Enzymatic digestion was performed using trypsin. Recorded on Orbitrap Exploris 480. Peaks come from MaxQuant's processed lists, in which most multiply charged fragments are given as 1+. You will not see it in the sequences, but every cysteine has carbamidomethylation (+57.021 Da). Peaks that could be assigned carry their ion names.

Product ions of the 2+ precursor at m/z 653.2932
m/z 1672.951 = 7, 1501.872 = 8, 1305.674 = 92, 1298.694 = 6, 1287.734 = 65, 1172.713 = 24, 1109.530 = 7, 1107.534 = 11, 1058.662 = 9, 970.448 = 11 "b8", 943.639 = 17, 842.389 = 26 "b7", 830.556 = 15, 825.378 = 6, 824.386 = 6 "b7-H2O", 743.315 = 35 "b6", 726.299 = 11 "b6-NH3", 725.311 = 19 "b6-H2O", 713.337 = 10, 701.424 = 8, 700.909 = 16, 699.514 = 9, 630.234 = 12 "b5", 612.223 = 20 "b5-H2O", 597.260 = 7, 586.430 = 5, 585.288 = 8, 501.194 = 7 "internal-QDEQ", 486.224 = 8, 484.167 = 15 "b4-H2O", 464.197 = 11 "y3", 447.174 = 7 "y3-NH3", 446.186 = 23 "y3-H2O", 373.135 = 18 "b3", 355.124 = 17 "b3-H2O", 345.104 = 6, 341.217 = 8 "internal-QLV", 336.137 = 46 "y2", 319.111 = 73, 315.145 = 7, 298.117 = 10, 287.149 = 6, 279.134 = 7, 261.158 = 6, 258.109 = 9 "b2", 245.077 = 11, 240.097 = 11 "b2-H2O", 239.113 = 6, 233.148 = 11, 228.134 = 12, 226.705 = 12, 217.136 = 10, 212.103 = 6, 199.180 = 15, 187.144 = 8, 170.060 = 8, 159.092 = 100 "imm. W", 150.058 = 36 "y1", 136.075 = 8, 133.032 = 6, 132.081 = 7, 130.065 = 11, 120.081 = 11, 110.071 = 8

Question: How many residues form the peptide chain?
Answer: Length: 10 residues.

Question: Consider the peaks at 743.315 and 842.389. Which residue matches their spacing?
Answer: Gap 99.074: valine (V), residue mass 99.068.

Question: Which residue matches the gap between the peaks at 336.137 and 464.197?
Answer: The residue mass of glutamine (Q) is 128.059, which matches the gap of 128.060.

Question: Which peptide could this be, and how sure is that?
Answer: EQDEQLVQWM
How sure: 99%

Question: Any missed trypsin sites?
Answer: Zero missed sites.

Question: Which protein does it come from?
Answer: E3 ubiquitin-protein ligase HERC2 (HERC2, O95714), residues 3928 to 3937.

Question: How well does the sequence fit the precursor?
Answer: A theoretical m/z of 653.2926 puts the error at +0.9 ppm.

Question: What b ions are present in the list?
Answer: b2, b3, b5, b6, b7 and b8.